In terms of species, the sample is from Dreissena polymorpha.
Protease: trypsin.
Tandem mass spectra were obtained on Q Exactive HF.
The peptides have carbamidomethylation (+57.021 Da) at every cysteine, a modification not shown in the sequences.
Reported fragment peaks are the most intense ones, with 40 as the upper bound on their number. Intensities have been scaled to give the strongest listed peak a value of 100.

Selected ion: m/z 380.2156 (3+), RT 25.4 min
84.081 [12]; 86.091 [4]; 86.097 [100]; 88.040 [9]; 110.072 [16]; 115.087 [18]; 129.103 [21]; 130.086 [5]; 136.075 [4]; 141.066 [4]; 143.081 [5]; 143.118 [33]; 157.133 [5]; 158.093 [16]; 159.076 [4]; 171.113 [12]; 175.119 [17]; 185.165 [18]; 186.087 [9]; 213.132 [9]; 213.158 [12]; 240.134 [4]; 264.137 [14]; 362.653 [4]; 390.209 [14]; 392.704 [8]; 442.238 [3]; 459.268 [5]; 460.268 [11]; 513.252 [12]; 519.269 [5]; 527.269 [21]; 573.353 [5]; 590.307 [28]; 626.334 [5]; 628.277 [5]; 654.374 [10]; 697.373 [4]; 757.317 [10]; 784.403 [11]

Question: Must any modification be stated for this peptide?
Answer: Nope.

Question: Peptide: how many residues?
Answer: It has 12 residues.

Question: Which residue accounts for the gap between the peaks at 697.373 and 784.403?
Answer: The interval measures 87.030 and matches serine (S), residue mass 87.032.

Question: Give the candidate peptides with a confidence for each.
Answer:
- AALVSAVHSGAR, 99%

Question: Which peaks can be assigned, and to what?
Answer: y1+ 175.119; y4+ 390.209; y5+ 527.269; y5++ 264.137; y6+ 626.334; y7+ 697.373; y8+ 784.403; y8++ 392.704; y9++ 442.238; b2+ 143.081; y1-NH3+ 158.093; a2+ 115.087; internal-SA-H2O 141.066; internal-AV-CO 143.118; internal-SA 159.076; internal-AV 171.113; internal-LV-CO 185.165; internal-LV 213.158; Imm-L/I 86.097; Imm-H 110.072

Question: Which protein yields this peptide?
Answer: Uncharacterized protein (DPMN_183178, A0A9D4DGX4), residues 402 to 413.

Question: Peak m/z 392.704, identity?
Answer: Ion: y8++. m/z: 392.704. Corresponds to the last 8 residues (SAVHSGAR), charge 2+.